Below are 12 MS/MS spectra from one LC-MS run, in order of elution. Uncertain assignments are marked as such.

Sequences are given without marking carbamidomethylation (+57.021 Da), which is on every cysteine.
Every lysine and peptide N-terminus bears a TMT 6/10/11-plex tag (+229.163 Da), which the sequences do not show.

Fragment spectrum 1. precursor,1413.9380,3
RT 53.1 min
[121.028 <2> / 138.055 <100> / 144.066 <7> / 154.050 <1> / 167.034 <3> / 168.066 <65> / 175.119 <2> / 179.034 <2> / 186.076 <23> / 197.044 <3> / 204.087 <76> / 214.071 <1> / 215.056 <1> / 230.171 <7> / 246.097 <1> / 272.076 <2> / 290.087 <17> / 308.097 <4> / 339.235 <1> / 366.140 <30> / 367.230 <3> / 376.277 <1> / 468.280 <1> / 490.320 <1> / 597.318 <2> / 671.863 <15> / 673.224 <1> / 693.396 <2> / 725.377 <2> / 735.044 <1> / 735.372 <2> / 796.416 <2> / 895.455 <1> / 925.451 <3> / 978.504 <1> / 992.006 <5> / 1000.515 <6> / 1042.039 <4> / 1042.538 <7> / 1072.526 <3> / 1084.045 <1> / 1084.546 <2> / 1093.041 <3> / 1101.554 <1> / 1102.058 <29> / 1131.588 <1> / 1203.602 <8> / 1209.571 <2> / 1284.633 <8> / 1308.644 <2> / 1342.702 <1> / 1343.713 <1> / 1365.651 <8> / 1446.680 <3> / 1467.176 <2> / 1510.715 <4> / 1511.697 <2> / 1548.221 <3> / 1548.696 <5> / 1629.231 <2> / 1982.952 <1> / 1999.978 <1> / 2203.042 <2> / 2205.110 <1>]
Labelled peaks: y_1 +K = 376.277 | y_2 +N = 490.320 | b_1 +H = 367.230 | b_2 +T = 468.280 | b_3 +E = 597.318 | b_4 +Q = 725.377 | b_5 +A = 796.416 | b_6 +E = 925.451 | b_7 +F = 1072.526 | b_8 +H = 1209.571 | b_9 +V = 1308.644 | b_11 +SD = 1510.715 | a_1 = 339.235 | ox HexNAc fragment = 138.055 | ox HexNAc fragment = 144.066 | ox HexNAc-2H2O = 168.066 | ox HexNAc-H2O = 186.076 | ox HexNAc = 204.087 | ox HexHexNAc = 366.140 | Y1³⁺ = 735.044 | Y0²⁺ = 1000.515 | Y1²⁺ = 1102.058 | Y2²⁺ = 1203.602 | Y3²⁺ = 1284.633 | Y4²⁺ = 1365.651 | Y5²⁺ = 1446.680 | whole tag = 230.171 | Y1³⁺ M+1 = 735.372
Shortlist:
#1 HTEQAEFHVSDNK plus an N-glycan near 2239 Da; its composition is open, taking the precursor as the M+1 isotope peak (0.90)

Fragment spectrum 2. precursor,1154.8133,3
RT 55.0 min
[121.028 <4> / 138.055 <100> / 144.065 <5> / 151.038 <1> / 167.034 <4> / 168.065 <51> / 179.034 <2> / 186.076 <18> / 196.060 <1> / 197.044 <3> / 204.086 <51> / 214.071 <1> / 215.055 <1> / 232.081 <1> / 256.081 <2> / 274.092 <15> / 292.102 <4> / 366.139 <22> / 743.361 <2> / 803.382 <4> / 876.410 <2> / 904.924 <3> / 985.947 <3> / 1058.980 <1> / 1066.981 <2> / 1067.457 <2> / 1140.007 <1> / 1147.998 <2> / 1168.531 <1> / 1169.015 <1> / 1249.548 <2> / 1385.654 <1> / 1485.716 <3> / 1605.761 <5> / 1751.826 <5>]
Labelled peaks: -
Shortlist: unknown

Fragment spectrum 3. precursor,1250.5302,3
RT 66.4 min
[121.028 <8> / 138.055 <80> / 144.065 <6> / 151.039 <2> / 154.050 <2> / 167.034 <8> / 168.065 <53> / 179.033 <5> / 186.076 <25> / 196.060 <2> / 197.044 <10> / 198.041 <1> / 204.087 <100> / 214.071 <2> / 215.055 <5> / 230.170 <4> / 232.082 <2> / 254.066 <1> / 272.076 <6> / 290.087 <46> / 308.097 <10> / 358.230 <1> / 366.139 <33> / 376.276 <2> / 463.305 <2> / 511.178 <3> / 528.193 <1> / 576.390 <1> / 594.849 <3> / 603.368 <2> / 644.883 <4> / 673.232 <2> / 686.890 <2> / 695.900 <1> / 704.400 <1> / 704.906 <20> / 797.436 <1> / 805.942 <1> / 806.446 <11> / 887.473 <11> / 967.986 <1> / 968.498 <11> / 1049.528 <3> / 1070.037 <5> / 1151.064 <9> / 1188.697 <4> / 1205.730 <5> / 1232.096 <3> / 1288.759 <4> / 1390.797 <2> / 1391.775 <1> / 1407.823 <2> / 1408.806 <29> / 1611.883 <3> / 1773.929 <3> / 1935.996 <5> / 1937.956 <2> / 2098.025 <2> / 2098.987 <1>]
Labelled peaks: y_1 +K = 376.276 | y_2 +S = 463.305 | y_3 +L = 576.390 | b_1 +Q = 358.230 | ox HexNAc fragment = 138.055 | ox HexNAc fragment = 144.065 | ox HexNAc-2H2O = 168.065 | ox HexNAc-H2O = 186.076 | ox HexNAc = 204.087 | ox NeuGc-H2O = 290.087 | ox NeuGc = 308.097 | ox HexHexNAc = 366.139 | ox Hex2HexNAc = 528.193 | Y0²⁺ = 603.368 | Y1²⁺ = 704.906 | Y2²⁺ = 806.446 | Y3²⁺ = 887.473 | Y4²⁺ = 968.498 | Y5²⁺ = 1049.528 | Y0 = 1205.730 | Y1 = 1408.806 | Y2 = 1611.883 | Y3 = 1773.929 | Y4 = 1935.996 | Y5 = 2098.025 | whole tag = 230.170
Shortlist:
#1 QN[Glycan:HexNAc4Hex5NeuGc3]GTLSK (0.90)
Modifications: an N-glycan of composition HexNAc4Hex5NeuGc3 on N2
Chemical formula: C141[13C]8H247N19[15N]2O88
Mass error: -0.5 ppm
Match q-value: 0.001

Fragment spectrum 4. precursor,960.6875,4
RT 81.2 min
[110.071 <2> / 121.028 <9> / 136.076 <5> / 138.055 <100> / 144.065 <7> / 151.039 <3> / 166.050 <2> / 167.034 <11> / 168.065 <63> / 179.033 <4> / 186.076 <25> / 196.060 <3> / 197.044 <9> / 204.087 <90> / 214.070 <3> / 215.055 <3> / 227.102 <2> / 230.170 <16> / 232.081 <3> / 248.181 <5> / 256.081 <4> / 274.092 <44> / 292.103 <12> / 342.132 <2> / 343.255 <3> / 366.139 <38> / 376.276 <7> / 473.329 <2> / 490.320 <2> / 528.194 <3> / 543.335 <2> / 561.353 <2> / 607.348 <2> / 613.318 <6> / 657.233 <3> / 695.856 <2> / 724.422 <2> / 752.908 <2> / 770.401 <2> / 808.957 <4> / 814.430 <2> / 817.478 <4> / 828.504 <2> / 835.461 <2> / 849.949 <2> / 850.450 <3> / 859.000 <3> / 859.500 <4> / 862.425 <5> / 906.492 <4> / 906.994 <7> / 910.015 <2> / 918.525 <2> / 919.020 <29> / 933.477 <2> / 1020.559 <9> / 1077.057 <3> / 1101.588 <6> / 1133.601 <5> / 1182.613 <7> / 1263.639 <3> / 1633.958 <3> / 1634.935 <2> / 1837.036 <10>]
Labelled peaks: y_1 +K = 376.276 | y_2 +N = 490.320 | b_1 +L = 343.255 | b_3 +AE = 543.335 | b_6 +ALT = 828.504 | ox HexNAc fragment = 138.055 | ox HexNAc fragment = 144.065 | ox HexNAc-2H2O = 168.065 | ox HexNAc-H2O = 186.076 | ox HexNAc = 204.087 | ox NeuAc-H2O = 274.092 | ox NeuAc = 292.103 | ox HexHexNAc = 366.139 | ox Hex2HexNAc = 528.194 | ox HexHexNAcNeuAc = 657.233 | Y0²⁺ = 817.478 | Y1²⁺ = 919.020 | Y2²⁺ = 1020.559 | Y3²⁺ = 1101.588 | Y4²⁺ = 1182.613 | Y5²⁺ = 1263.639 | Y0 = 1633.958 | Y1 = 1837.036 | whole tag = 230.170
Shortlist:
#1 LAEALTTSQN[Glycan:HexNAc4Hex5NeuAc2]K via the M+1 peak (0.90)
Modifications: an N-glycan of composition HexNAc4Hex5NeuAc2 on N10
Chemical formula: C149[13C]8H262N22[15N]2O84
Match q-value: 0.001
Taxon: Bos taurus

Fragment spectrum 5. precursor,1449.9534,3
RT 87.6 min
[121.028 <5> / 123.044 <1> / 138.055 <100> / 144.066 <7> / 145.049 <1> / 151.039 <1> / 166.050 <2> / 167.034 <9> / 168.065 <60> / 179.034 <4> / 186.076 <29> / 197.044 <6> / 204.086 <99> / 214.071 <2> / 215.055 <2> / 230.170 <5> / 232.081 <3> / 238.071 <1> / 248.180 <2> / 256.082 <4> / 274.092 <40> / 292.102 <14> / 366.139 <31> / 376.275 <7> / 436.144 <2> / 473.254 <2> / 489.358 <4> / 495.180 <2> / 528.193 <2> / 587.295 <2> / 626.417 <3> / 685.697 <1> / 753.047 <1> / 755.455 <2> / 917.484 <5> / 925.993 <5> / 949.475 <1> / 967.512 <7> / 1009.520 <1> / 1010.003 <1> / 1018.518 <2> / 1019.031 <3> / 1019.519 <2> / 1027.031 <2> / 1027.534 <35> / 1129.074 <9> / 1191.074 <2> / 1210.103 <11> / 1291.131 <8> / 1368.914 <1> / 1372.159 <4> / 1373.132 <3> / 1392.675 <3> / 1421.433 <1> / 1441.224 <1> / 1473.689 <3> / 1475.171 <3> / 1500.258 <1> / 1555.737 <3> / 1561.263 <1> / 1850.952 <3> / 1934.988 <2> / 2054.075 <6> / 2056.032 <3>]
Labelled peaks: y_1 +K = 376.275 | y_2 +L = 489.358 | y_3 +H = 626.417 | y_4 +E = 755.455 | b_2 +NE = 473.254 | b_3 +N = 587.295 | ox HexNAc fragment = 138.055 | ox HexNAc fragment = 144.066 | ox HexNAc-2H2O = 168.065 | ox HexNAc-H2O = 186.076 | ox HexNAc = 204.086 | ox NeuAc-H2O = 274.092 | ox NeuAc = 292.102 | ox HexHexNAc = 366.139 | ox Hex2HexNAc = 528.193 | Y2³⁺ = 753.047 | Y0²⁺ = 925.993 | Y1²⁺ = 1027.534 | Y2²⁺ = 1129.074 | Y3²⁺ = 1210.103 | Y4²⁺ = 1291.131 | Y5²⁺ = 1372.159 | Y0 = 1850.952 | Y1 = 2054.075 | whole tag = 230.170
Shortlist:
#1 NENFN[Glycan:HexNAc4Hex5NeuAc3]FTEHLK via the M+1 peak (0.90)
Modifications: an N-glycan of composition HexNAc4Hex5NeuAc3 on N5
Chemical formula: C173[13C]8H282N26[15N]2O93
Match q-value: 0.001
Taxon: Bos taurus

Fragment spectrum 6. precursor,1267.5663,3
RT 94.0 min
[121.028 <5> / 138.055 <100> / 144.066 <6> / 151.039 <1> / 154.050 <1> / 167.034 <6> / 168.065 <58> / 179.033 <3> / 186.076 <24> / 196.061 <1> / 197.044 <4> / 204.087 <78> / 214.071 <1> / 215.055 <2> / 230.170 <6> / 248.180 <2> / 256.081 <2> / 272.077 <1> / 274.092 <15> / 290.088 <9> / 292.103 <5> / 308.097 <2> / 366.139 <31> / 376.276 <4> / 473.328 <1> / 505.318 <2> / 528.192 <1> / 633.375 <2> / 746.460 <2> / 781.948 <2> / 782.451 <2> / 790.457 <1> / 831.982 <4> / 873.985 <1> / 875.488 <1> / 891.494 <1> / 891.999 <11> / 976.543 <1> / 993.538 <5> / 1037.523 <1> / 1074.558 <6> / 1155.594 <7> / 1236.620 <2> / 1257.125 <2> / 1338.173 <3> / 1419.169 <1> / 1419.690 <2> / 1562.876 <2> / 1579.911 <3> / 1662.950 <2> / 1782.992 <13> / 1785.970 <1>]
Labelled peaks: y_1 +K = 376.276 | y_2 +E = 505.318 | y_3 +Q = 633.375 | y_4 +I = 746.460 | y_6 +TE = 976.543 | ox HexNAc fragment = 138.055 | ox HexNAc fragment = 144.066 | ox HexNAc-2H2O = 168.065 | ox HexNAc-H2O = 186.076 | ox HexNAc = 204.087 | ox NeuAc-H2O = 274.092 | ox NeuGc-H2O = 290.088 | ox NeuAc = 292.103 | ox NeuGc = 308.097 | ox HexHexNAc = 366.139 | ox Hex2HexNAc = 528.192 | Y0²⁺ = 790.457 | Y1²⁺ = 891.999 | Y2²⁺ = 993.538 | Y3²⁺ = 1074.558 | Y4²⁺ = 1155.594 | Y5²⁺ = 1236.620 | Y0 = 1579.911 | Y1 = 1782.992 | whole tag = 230.170
Shortlist:
#1 FN[Glycan:HexNAc4Hex5NeuAc1NeuGc1]LTEIQEK (0.90)
Modifications: an N-glycan of composition HexNAc4Hex5NeuAc1NeuGc1 on N2
Chemical formula: C150[13C]8H256N20[15N]2O83
Mass error: +1.9 ppm
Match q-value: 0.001

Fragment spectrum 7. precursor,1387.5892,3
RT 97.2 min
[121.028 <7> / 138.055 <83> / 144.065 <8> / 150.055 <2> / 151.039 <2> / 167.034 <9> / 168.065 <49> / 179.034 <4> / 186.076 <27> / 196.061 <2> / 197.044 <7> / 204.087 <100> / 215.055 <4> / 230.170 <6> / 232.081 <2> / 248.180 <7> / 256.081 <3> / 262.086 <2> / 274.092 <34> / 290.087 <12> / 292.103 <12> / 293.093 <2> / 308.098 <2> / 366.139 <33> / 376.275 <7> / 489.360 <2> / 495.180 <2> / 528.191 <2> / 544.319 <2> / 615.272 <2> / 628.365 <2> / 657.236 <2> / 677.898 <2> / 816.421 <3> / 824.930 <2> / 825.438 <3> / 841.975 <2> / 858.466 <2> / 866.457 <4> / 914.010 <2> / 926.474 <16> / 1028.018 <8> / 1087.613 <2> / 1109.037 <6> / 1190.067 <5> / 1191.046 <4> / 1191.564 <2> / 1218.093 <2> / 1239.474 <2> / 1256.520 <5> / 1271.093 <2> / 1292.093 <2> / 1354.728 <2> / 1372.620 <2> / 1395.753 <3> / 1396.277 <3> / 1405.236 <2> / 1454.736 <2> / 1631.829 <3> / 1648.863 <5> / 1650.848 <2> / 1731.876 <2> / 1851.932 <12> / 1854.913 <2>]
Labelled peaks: y_1 +K = 376.275 | y_2 +I = 489.360 | y_5-NH3 = 866.457 | ox HexNAc fragment = 138.055 | ox HexNAc fragment = 144.065 | ox HexNAc-2H2O = 168.065 | ox HexNAc-H2O = 186.076 | ox HexNAc = 204.087 | ox NeuAc-H2O = 274.092 | ox NeuGc-H2O = 290.087 | ox NeuAc = 292.103 | ox NeuGc = 308.098 | ox HexHexNAc = 366.139 | ox Hex2HexNAc = 528.191 | ox HexHexNAcNeuAc = 657.236 | Y0²⁺ = 824.930 | Y1²⁺ = 926.474 | Y2²⁺ = 1028.018 | Y3²⁺ = 1109.037 | Y4²⁺ = 1190.067 | Y5²⁺ = 1271.093 | Y0 = 1648.863 | Y1 = 1851.932 | whole tag = 230.170 | Y0²⁺ M+1 = 825.438
Shortlist:
#1 CVYNCSFIK, glycosylated (about 2512 Da of glycan, composition uncertain) (0.90)

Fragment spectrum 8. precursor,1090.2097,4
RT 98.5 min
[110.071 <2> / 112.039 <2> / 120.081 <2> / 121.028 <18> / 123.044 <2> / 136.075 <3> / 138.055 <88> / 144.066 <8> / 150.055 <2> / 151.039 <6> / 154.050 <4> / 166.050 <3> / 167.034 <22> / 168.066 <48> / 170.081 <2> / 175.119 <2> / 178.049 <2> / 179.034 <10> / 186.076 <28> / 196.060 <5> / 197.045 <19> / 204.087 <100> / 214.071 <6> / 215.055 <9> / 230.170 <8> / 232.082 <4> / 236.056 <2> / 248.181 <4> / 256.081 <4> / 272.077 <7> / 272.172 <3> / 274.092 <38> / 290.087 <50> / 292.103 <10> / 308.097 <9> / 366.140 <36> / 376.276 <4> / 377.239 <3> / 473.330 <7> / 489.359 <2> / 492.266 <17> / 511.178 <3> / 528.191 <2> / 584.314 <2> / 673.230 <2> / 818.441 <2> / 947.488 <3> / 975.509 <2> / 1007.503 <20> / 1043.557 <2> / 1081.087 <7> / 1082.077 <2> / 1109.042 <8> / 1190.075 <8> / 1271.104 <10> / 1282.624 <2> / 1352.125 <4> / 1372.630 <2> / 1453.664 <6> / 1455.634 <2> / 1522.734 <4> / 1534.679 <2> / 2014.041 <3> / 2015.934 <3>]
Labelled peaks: y_1 +R = 175.119 | y_2 +P = 272.172 | b_1 +F = 377.239 | b_2 +D = 492.266 | b_12-NH3 = 1522.734 | ox HexNAc fragment = 138.055 | ox HexNAc fragment = 144.066 | ox HexNAc-2H2O = 168.066 | ox HexNAc-H2O = 186.076 | ox HexNAc = 204.087 | ox NeuAc-H2O = 274.092 | ox NeuGc-H2O = 290.087 | ox NeuAc = 292.103 | ox NeuGc = 308.097 | ox HexHexNAc = 366.140 | ox Hex2HexNAc = 528.191 | Y1²⁺ = 1007.503 | Y2²⁺ = 1109.042 | Y3²⁺ = 1190.075 | Y4²⁺ = 1271.104 | Y5²⁺ = 1352.125 | F immonium = 120.081 | Y immonium = 136.075 | whole tag = 230.170
Shortlist:
#1 FDPVTGEVN[Glycan:HexNAc4Hex7NeuAc1NeuGc1]STYPR via the M+2 peak (0.90)
Modifications: an N-glycan of composition HexNAc4Hex7NeuAc1NeuGc1 on N9
Chemical formula: C174[13C]4H280N25[15N]O98
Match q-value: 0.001
Taxon: Bos taurus

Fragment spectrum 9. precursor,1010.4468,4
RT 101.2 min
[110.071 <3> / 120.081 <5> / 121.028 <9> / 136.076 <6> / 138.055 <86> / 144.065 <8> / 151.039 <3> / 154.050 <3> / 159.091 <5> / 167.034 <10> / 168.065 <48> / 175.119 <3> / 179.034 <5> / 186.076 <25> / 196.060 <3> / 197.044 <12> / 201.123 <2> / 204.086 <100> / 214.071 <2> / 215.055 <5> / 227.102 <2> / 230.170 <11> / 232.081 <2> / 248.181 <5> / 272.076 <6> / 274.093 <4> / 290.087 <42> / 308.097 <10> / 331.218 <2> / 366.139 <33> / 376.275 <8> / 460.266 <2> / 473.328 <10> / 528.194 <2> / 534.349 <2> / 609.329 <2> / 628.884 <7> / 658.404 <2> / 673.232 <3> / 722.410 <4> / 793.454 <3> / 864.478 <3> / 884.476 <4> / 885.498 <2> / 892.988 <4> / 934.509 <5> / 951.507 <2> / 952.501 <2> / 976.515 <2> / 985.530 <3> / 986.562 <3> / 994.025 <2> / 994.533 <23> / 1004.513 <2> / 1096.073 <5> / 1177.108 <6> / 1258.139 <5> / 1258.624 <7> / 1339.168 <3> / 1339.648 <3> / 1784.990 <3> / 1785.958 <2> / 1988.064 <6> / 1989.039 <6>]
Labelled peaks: y_1 +K = 376.275 | y_3 +GT = 534.349 | b_1 +T = 331.218 | b_3 +FM = 609.329 | b_4 +L = 722.410 | b_5 +A = 793.454 | b_6 +A = 864.478 | b_7 +S = 951.507 | ox HexNAc fragment = 138.055 | ox HexNAc fragment = 144.065 | ox HexNAc-2H2O = 168.065 | ox HexNAc-H2O = 186.076 | ox HexNAc = 204.086 | ox NeuGc-H2O = 290.087 | ox NeuGc = 308.097 | ox HexHexNAc = 366.139 | ox Hex2HexNAc = 528.194 | Y0²⁺ = 892.988 | Y1²⁺ = 994.533 | Y2²⁺ = 1096.073 | Y3²⁺ = 1177.108 | Y4²⁺ = 1258.139 | Y5²⁺ = 1339.168 | Y0 = 1784.990 | Y1 = 1988.064 | F immonium = 120.081 | W immonium = 159.091 | whole tag = 230.170
Shortlist:
#1 TFMLAASWNGTK, glycosylated (about 2254 Da of glycan, composition uncertain) (0.90)

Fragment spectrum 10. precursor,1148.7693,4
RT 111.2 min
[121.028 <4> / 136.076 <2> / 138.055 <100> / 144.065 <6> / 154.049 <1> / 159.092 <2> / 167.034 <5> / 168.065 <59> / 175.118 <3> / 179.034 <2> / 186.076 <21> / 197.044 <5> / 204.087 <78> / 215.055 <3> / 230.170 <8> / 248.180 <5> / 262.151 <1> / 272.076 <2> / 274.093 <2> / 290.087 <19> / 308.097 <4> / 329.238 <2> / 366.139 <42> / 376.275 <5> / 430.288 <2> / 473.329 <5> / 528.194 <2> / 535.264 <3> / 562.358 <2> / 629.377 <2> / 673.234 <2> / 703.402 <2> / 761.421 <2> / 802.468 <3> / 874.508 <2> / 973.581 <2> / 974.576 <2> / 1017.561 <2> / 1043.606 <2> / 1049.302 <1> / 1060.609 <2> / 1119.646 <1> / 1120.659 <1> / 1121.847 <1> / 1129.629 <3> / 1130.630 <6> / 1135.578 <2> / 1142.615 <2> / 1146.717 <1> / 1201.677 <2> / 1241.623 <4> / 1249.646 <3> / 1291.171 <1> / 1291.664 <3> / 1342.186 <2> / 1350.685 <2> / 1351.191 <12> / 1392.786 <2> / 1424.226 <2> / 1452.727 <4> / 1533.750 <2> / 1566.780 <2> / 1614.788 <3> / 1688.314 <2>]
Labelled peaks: y_1 +R = 175.118 | y_2 +S = 262.151 | y_4 +SW = 535.264 | b_2 +LS = 430.288 | b_4 +CL = 703.402 | b_5 +V = 802.468 | b_7 +TN = 1017.561 | b_8 +L = 1130.630 | b_9 +A = 1201.677 | b_12 +SYD = 1566.780 | ox HexNAc fragment = 138.055 | ox HexNAc fragment = 144.065 | ox HexNAc-2H2O = 168.065 | ox HexNAc-H2O = 186.076 | ox HexNAc = 204.087 | ox HexHexNAc = 366.139 | ox Hex2HexNAc = 528.194 | Y0²⁺ = 1249.646 | Y1²⁺ = 1351.191 | Y1+Fuc²⁺ = 1424.226 | Y2²⁺ = 1452.727 | Y3²⁺ = 1533.750 | Y4²⁺ = 1614.788 | Y immonium = 136.076 | W immonium = 159.092 | whole tag = 230.170
Shortlist:
#1 LSCLVTNLASYDGLNISWSR with an N-glycan of about 2093 Da, composition not settled, taking the precursor as the M+1 isotope peak (0.90)

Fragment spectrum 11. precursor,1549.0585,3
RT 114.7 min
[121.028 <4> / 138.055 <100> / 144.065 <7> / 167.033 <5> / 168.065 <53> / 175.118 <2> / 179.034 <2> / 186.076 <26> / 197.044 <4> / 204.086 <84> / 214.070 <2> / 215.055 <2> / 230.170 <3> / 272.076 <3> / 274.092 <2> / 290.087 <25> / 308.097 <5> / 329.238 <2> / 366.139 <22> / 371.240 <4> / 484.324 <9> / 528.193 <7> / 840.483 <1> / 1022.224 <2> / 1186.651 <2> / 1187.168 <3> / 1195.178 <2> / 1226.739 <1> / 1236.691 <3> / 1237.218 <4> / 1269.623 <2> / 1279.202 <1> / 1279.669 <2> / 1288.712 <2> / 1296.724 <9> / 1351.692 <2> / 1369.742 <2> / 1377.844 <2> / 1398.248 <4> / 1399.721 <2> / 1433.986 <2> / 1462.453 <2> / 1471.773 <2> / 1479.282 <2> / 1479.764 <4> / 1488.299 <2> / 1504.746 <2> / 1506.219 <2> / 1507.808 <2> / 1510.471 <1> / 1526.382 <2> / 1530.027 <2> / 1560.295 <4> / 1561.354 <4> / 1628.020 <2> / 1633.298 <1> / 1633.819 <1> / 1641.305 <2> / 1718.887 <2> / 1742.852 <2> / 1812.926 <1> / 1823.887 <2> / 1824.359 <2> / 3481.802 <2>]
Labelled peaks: y_1 +R = 175.118 | y_3 +PV = 371.240 | y_4 +I = 484.324 | y_7 +LQD = 840.483 | y_11 = 1288.712 | b_1 +V = 329.238 | ox HexNAc fragment = 138.055 | ox HexNAc fragment = 144.065 | ox HexNAc-2H2O = 168.065 | ox HexNAc-H2O = 186.076 | ox HexNAc = 204.086 | ox NeuGc-H2O = 290.087 | ox NeuGc = 308.097 | ox HexHexNAc = 366.139 | ox Hex2HexNAc = 528.193 | Y0²⁺ = 1195.178 | Y1²⁺ = 1296.724 | Y2²⁺ = 1398.248 | Y3²⁺ = 1479.282 | Y4²⁺ = 1560.295 | whole tag = 230.170
Shortlist:
#1 VTNETLTLTFTVLQDIPVR plus an N-glycan near 2254 Da; its composition is open, taking the precursor as the M+2 isotope peak (0.90)

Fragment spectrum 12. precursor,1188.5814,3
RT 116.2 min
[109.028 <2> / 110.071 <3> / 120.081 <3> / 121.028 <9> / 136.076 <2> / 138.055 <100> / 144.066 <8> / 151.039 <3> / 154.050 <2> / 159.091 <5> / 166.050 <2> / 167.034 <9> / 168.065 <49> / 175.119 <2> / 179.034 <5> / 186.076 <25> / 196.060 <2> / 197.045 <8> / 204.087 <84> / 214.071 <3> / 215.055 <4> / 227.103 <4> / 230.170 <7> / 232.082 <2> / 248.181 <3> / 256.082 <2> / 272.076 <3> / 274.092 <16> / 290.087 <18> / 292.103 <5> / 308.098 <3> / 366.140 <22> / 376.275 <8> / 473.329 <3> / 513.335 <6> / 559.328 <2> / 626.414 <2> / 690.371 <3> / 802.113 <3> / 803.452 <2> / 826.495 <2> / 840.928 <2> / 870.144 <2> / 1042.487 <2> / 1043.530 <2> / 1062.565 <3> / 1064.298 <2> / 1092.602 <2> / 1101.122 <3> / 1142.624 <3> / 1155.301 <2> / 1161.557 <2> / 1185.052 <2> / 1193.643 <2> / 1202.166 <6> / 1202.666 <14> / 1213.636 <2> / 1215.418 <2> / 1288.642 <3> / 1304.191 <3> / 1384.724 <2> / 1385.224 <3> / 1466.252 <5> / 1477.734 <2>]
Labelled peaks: y_1 +K = 376.275 | y_2 +H = 513.335 | y_3 +I = 626.414 | y_5 +AE = 826.495 | ox HexNAc fragment = 138.055 | ox HexNAc fragment = 144.066 | ox HexNAc-2H2O = 168.065 | ox HexNAc-H2O = 186.076 | ox HexNAc = 204.087 | ox HexHexNAc = 366.140 | Y1²⁺ = 1202.166 | Y3²⁺ = 1384.724 | H immonium = 110.071 | F immonium = 120.081 | whole tag = 230.170 | Y1²⁺ M+1 = 1202.666 | Y3²⁺ M+1 = 1385.224
Shortlist:
#1 GLGFNLTELAEAEIHK plus an N-glycan near 1362 Da; its composition is open, taking the precursor as the M+1 isotope peak (0.90)

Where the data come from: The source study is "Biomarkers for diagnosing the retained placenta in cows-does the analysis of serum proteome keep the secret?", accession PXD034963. Sample origin: Bos taurus. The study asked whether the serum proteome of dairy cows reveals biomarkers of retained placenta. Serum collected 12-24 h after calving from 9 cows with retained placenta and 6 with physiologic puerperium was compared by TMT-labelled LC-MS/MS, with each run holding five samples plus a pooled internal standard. Recorded for this sample: material: serum; time: 12-24 h after calving; mixed groups: retained placenta and physiologic puerperium samples plus pooled internal standard. Proteolysis was carried out with trypsin. Instrument for these spectra: Q Exactive.